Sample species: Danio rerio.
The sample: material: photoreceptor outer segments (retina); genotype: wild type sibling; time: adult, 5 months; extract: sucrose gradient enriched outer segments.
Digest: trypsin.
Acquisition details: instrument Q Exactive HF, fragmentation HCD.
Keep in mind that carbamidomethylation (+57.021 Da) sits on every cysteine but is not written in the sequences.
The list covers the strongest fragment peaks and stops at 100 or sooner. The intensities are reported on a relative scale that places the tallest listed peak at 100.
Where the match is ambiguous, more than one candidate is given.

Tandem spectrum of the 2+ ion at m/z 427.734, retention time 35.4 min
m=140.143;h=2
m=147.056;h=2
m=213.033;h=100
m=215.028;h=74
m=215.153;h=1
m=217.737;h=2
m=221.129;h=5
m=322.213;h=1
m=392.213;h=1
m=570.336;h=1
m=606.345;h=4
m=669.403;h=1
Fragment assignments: 392.213 = y4, 606.345 = y6 +TL, 221.129 = a2
Candidates, best first:
#1 TFTLTGSK (90%)
Modified residues: none
Molecular formula: C38H63N9O13
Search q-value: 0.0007